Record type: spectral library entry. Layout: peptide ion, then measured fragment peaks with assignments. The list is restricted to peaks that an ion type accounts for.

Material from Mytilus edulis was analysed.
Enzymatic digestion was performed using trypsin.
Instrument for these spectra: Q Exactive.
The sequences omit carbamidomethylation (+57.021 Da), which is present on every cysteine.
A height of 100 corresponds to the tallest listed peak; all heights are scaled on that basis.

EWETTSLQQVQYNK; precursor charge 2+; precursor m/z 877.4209
129.102 97 y(1)-H2O
136.075 56 Imm-Y
147.112 28 y(1)
288.133 30 a(2)
298.117 100 b(2)-H2O
316.127 34 b(2)
424.216 65 y(3)
552.274 34 y(4)
651.337 23 y(5)
779.401 22 y(6)
890.439 27 y(7)-NH3
907.461 56 y(7)
1208.633 32 y(10)
1309.679 53 y(11)
Match confidence: near certain, 99%

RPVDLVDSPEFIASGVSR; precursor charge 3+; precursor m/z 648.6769
175.118 16 y(1)
199.107 9 internal-PE-CO
201.122 12 internal-DL-CO
227.101 25 internal-PE
229.117 11 internal-DL
233.164 11 internal-FI-CO
245.124 9 y(2)-NH3
261.158 9 internal-FI
374.167 10 internal-PEF
418.240 17 y(4)
468.254 18 b(4)
505.271 52 y(5)
576.308 100 y(6)
581.338 26 b(5)
680.409 19 b(6)
689.393 51 y(7)
795.433 55 b(7)
836.461 44 y(8)
864.458 24 b(8)-H2O
882.466 51 b(8)
965.503 13 y(9)
1062.556 21 y(10)
1080.560 14 a(10)
1108.558 75 b(10)
1227.635 10 a(11)
1255.628 31 b(11)
Match confidence: near certain, 99%

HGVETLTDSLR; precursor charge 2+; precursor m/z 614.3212
86.096 12 Imm-L/I
110.071 100 Imm-H
167.092 10 a(2)
175.118 16 y(1)
195.087 49 b(2)
276.144 17 b(3)-H2O
294.155 16 b(3)
375.234 27 y(3)
423.196 7 b(4)
490.259 4 y(4)
591.303 7 y(5)
605.313 10 precursor-H2O(2+)
704.394 8 y(6)
805.440 18 y(7)
853.400 4 b(8)
916.469 5 y(8)-H2O
934.481 28 y(8)
1033.548 26 y(9)
1072.567 5 y(10)-H2O
1090.571 65 y(10)
Match confidence: near certain, 99%

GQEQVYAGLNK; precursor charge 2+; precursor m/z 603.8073
84.045 50 Imm-E-H2O
84.081 52 Imm-K-NH3
86.097 86 Imm-L/I
101.071 23 Imm-Q
102.055 31 Imm-E
129.066 46 internal-AG
129.102 85 y(1)-H2O
130.086 20 y(1)-NH3
136.075 84 Imm-Y
147.112 31 y(1)
169.060 62 b(2)-NH3
186.087 100 b(2)
228.134 18 internal-QV
240.097 31 internal-QE-H2O
244.128 20 y(2)-NH3
258.107 26 internal-QE
261.154 53 y(2)
315.128 25 b(3)
431.260 57 y(4)
502.296 57 y(5)
665.359 95 y(6)
764.427 54 y(7)
875.465 20 y(8)-NH3
892.488 17 y(8)
1021.527 31 y(9)
Match confidence: near certain, 99%

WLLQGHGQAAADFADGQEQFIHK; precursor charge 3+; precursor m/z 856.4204
244.092 21 internal-ADG
266.160 40 y(2)-H2O
272.175 100 a(2)
284.171 74 y(2)
300.170 58 b(2)
397.256 27 y(3)
544.322 26 y(4)
735.387 33 b(6)
801.431 39 y(6)
986.509 75 y(8)
991.504 35 b(9)
1062.544 56 b(10)
1101.528 92 y(9)
1172.572 58 y(10)
1248.606 72 b(12)
1319.622 24 y(11)
1434.667 20 y(12)
Match confidence: near certain, 99%